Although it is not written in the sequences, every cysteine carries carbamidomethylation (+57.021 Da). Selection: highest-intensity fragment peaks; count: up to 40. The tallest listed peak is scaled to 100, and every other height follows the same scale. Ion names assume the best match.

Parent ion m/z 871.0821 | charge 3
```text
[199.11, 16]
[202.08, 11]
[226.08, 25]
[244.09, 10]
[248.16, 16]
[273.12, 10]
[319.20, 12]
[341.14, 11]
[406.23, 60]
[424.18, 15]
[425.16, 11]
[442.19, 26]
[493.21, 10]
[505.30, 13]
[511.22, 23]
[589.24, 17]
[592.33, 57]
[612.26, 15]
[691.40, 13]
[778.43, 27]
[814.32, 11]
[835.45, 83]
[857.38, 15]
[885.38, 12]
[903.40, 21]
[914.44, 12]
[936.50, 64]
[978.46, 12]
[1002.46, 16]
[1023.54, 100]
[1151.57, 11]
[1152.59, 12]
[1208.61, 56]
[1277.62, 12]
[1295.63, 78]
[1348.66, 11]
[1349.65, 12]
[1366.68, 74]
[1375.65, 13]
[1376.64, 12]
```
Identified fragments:
internal PT 199.11
internal SN 202.08
b2-H2O 226.08
b2 244.09
y2 248.16
internal SGQ 273.12
y3 319.20
b3 341.14
y4 406.23
b4-H2O 424.18
b4-NH3 425.16
b4 442.19
y5 505.30
b5-H2O 511.22
y6 592.33
b6-H2O 612.26
y7 691.40
y8 778.43
b8-H2O 814.32
y9 835.45
y10 936.50
y11 1023.54
y13 1208.61
y14-H2O 1277.62
y14 1295.63
y15-H2O 1348.66
y15-NH3 1349.65
y15 1366.68
Suggested sequence: (ac)-SNPTSTSDISNVASGQSTGSVSVSATK
Match confidence: firm, 99%
Other contenders: -
Modified residues: acetylation on the N-terminus
Explained intensity: 84%
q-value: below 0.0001
Source protein: Uncharacterized protein (SMACR_07569, A0A8S9A337)
Residues whose order the peaks leave open: S1-N2, S5-V12, G15-Q16, T26-K27

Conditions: Organism of origin: Sordaria macrospora. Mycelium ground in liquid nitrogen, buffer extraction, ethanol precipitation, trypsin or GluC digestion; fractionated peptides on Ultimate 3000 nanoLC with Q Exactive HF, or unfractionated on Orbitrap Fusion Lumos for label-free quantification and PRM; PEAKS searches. Sample details: strain: R19027 (wild type); genotype: wild type; genome: PRJNA391581; material: mycelium; time: 7 days; medium: BMM liquid medium; method: trypsin digestion, pH 8. The protein sample was treated with trypsin for digestion.